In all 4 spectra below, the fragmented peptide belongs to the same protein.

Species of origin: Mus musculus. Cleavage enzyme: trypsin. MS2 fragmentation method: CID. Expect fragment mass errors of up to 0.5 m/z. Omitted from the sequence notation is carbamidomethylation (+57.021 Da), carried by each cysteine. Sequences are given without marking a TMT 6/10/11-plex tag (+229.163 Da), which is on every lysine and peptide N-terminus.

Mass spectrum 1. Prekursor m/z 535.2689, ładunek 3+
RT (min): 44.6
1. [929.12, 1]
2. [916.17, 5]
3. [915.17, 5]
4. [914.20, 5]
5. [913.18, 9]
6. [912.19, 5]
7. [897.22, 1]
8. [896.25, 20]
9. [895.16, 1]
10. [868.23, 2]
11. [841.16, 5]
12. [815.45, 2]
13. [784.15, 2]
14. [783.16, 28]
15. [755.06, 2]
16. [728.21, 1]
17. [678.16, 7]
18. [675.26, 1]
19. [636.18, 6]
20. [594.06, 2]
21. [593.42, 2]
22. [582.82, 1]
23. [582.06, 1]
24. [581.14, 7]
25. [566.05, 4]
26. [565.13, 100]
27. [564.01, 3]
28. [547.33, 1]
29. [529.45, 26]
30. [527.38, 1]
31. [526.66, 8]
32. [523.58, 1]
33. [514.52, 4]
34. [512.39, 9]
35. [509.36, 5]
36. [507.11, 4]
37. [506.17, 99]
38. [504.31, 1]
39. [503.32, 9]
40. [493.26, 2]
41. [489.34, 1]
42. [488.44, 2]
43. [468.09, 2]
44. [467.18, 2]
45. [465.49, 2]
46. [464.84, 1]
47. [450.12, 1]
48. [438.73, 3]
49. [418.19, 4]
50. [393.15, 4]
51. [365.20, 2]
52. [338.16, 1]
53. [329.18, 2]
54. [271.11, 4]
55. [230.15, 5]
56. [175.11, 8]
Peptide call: TGSSLNSFYDQR, 0.99
Fragment ions:
  175.11 y(1)
  418.19 y(3)
  581.14 y(4)
  565.13 y(9)(2+)
  438.73 b(7)(2+)
  512.39 b(8)(2+)
  594.06 b(9)(2+)
  503.32 b(8)-H2O(2+)
  529.45 parent-H2O(3+)
  582.06 y(4) iso1

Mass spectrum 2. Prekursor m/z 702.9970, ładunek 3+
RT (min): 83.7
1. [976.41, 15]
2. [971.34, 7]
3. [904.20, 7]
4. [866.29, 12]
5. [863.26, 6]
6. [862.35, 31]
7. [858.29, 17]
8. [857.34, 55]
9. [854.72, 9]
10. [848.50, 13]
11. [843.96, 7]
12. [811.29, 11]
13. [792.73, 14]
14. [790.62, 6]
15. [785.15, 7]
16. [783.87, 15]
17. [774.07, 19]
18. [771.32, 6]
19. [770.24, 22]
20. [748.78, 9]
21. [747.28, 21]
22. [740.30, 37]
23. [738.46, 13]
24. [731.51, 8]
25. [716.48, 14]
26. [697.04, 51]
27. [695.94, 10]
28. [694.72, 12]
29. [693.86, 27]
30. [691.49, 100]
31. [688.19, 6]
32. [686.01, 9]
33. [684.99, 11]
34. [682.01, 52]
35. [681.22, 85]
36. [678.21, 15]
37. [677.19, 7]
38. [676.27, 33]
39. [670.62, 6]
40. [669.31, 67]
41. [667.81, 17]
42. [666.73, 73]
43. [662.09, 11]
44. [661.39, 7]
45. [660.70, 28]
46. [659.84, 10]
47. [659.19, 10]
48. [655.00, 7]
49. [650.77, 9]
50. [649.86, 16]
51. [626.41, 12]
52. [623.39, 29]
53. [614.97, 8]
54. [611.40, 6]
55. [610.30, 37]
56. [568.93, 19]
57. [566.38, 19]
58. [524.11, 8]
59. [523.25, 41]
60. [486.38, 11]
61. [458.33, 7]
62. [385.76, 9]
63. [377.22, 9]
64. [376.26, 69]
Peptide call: EGPYWNCNSCSFK, 0.99
Fragment ions:
  376.26 y(1)
  523.25 y(2)
  610.30 y(3)
  770.24 y(4)
  385.76 y(4)(2+)
  857.34 y(5)
  971.34 y(6)
  486.38 y(6)(2+)
  566.38 y(7)(2+)
  623.39 y(8)(2+)
  716.48 y(9)(2+)
  676.27 b(4)
  862.35 b(5)
  976.41 b(6)
  568.93 b(7)(2+)
  669.31 b(9)(2+)
  792.73 b(11)(2+)
  740.30 b(10)-H2O(2+)
  783.87 b(11)-H2O(2+)
  697.04 parent-H2O(3+)
  377.22 y(1) iso1
  524.11 y(2) iso1
  611.40 y(3) iso1
  677.19 b(4) iso1
  771.32 y(4) iso1
  858.29 y(5) iso1
  863.26 b(5) iso1

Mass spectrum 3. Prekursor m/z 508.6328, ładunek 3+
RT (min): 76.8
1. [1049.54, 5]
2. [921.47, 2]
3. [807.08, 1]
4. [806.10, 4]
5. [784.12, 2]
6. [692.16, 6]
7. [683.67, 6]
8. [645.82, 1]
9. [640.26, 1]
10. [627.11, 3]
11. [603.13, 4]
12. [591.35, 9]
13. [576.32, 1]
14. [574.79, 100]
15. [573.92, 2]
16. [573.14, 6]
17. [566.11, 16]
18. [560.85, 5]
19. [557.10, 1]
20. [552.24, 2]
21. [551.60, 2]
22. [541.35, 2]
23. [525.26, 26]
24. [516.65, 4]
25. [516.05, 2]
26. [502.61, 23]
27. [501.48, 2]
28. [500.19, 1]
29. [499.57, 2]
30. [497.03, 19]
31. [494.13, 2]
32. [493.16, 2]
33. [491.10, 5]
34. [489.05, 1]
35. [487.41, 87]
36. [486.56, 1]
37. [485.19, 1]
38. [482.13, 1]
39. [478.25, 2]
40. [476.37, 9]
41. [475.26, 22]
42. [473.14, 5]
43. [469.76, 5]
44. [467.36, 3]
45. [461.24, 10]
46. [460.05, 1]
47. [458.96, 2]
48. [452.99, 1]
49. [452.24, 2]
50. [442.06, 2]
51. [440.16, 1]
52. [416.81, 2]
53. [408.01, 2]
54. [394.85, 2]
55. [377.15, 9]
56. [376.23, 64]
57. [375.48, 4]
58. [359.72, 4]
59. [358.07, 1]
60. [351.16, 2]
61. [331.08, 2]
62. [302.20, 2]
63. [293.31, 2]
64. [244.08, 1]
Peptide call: TFLTNDQVK, 0.99
Fragment ions:
  376.23 y(1)
  475.26 y(2)
  302.20 y(3)(2+)
  359.72 y(4)(2+)
  416.81 y(5)(2+)
  467.36 y(6)(2+)
  478.25 b(2)
  591.35 b(3)
  692.16 b(4)
  921.47 b(6)
  461.24 b(6)(2+)
  1049.54 b(7)
  525.26 b(7)(2+)
  574.79 b(8)(2+)
  452.24 b(6)-H2O(2+)
  502.61 parent-H2O(3+)
  377.15 y(1) iso1
  476.37 y(2) iso1

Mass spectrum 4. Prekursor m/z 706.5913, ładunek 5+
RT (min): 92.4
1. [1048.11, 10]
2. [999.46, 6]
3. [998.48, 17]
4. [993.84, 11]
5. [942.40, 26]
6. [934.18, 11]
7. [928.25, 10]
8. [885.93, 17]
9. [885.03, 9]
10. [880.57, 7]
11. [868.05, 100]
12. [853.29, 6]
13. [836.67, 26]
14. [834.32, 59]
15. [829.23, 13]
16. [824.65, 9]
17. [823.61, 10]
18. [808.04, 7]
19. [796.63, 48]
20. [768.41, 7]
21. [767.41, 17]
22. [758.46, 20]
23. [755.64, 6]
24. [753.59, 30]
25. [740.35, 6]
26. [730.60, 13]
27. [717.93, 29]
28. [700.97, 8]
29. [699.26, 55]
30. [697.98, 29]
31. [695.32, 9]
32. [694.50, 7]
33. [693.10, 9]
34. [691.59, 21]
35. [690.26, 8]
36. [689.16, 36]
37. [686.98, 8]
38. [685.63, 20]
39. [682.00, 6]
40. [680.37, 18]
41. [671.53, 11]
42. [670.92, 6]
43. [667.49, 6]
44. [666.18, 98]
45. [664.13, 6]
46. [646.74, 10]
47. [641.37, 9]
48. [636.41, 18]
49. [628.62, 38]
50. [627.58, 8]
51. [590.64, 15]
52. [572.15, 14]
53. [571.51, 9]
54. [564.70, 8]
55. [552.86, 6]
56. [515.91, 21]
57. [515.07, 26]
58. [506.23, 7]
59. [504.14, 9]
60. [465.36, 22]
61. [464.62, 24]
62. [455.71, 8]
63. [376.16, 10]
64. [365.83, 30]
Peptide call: SKPEDLPSDNDILIVYELTPTPEQK, 0.99
Fragment ions:
  376.16 y(1)
  504.14 y(2)
  730.60 y(4)
  365.83 y(4)(2+)
  636.41 y(9)(2+)
  717.93 y(10)(2+)
  880.57 y(13)(2+)
  829.23 b(11)(2+)
  885.93 b(12)(2+)
  942.40 b(13)(2+)
  1048.11 b(15)(2+)
  753.59 b(3)-H2O
  998.48 b(14)(2+) or b(5)-NH3

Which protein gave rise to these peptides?
E3 SUMO-protein ligase RanBP2 (Ranbp2, Q9ERU9).